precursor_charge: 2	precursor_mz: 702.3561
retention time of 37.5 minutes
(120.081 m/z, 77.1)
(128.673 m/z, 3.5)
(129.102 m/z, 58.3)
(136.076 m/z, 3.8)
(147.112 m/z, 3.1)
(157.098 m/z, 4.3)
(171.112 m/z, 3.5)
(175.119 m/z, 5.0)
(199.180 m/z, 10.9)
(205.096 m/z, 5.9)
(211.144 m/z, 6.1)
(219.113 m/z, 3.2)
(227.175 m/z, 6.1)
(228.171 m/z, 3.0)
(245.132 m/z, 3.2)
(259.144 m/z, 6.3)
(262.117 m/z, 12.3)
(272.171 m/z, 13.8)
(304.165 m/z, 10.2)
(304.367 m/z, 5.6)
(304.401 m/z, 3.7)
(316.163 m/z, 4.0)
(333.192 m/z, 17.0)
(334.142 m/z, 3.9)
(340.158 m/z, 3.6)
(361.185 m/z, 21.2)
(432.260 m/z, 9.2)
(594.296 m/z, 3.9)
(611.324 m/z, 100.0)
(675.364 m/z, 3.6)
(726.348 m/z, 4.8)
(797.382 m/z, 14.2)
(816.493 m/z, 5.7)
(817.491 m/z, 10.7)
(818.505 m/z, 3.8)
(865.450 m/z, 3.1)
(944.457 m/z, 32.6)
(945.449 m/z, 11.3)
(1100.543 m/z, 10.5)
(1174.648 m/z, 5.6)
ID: VGFGVFADPNQPR, 0.99
Modified residues: none
Chemical formula: C64H94N18O18
Precursor error: -1.2 ppm
Protein match: ATP-dependent Clp protease proteolytic subunit (PCOR1329_LOCUS56612, A0ABN9VEF0)
Residues: 326-338
What each peak is: y5 = 611.324, imm. F = 120.081, a2 = 129.102, y8 = 944.457, b4 = 361.185, a4 = 333.192, y7 = 797.382, y2 = 272.171, int GFG = 262.117, y10 = 1100.543, b3 = 304.165, int GF = 205.096, y1 = 175.119, y6 = 726.348, b2 = 157.098, int FAD = 334.142, y5-17 = 594.296, int PNQ = 340.158, int FA = 219.113

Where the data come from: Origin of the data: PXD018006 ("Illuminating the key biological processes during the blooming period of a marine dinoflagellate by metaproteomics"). The analysed material came from Prorocentrum donghaiense. Conditions of this sample: material: cells (field phytoplankton); setting: coastal sea, dinoflagellate bloom area; extract: tryptic peptides, high-pH reversed-phase fraction. Digest: trypsin. Tandem mass spectra were obtained on Q Exactive HF by means of HCD fragmentation.